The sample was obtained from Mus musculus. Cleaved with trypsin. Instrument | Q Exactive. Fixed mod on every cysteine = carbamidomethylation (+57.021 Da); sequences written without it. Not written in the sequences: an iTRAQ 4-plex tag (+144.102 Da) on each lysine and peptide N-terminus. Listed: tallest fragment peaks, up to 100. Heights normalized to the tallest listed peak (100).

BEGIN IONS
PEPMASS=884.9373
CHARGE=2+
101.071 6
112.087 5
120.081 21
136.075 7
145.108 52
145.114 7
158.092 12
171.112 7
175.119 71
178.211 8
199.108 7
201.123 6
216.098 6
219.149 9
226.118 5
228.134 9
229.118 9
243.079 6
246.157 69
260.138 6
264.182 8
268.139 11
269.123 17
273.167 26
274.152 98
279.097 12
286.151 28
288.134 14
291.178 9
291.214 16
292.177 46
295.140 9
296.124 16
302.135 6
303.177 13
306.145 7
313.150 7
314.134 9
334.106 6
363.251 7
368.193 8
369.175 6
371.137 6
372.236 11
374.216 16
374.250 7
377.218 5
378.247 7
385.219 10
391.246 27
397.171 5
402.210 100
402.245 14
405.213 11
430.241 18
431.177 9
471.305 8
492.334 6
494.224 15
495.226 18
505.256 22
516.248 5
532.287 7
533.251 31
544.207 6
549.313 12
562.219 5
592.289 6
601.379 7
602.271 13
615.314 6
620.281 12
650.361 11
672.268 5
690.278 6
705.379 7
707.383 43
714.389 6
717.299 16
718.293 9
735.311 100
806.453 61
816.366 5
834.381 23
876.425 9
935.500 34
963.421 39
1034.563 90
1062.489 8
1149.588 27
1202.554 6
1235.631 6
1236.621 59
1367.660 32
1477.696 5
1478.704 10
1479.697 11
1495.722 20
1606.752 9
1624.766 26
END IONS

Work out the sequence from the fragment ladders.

Precursor: m/z 884.9373; charge: 2+; neutral mass: 1767.860 Da.

y series from the C-terminal end, starting value H2O + H+ (19.018):
y1 175.119: +156.101 = R
y2 303.177: +128.058 = Q
y3 402.245: +99.068 = V
y4 549.313: +147.068 = F
y5 650.361: +101.048 = T
y6 707.383: +57.022 = G
y7 806.453: +99.070 = V
y8 935.500: +129.047 = E
y9 1034.563: +99.063 = V
y10 1149.588: +115.025 = D
y11 1236.621: +87.033 = S
y12 1367.660: +131.039 = M
y13 1495.722: +128.062 = Q
From the end of the y ladder to the whole peptide (MH+): 273.15 = E with the terminal +144.10

From a start of one proton (1.007), the b ions read from the N-terminal end:
b1 274.152: +273.145 = E with the terminal +144.10
b2 402.210: +128.058 = Q
b3 533.251: +131.041 = M
b4 620.281: +87.030 = S
b5 735.311: +115.030 = D
b6 834.381: +99.070 = V
b7 963.421: +129.040 = E
b8 1062.489: +99.068 = V

The matched peptide reads EQMSDVEVGTFVQR and has a calculated mass of 1767.858 Da.

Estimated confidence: 0.99
Fragment assignments: Q immonium 101.071 | R-NH3 immonium 112.087 | F immonium 120.081 | cleaved tag 145.108 | y1-NH3 158.092 | y1 175.119 | int. VE-CO 201.123 | int. VQ 228.134 | int. VE 229.118 | a1 246.157 | b1 274.152 | y2-NH3 286.151 | int. GTF-H2O 288.134 | int. SDV 302.135 | y2 303.177 | int. GTF 306.145 | int. MSD 334.106 | a2 374.216 | y3-NH3 385.219 | b2 402.210 | y3 402.245 | int. VGTF 405.213 | int. SDVE 431.177 | a3 505.256 | y4-NH3 532.287 | b3 533.251 | y4 549.313 | a4 592.289 | b4-H2O 602.271 | b4 620.281 | y5 650.361 | y6 707.383 | b5-H2O 717.299 | b5 735.311 | y7 806.453 | b6-H2O 816.366 | b6 834.381 | parent-NH3++ 876.425 | y8 935.500 | b7 963.421 | y9 1034.563 | b8 1062.489 | y10 1149.588 | b10-H2O 1202.554 | y11 1236.621 | y12 1367.660 | y13-NH3 1478.704 | y13-NH3 isotope 1479.697 | y13 1495.722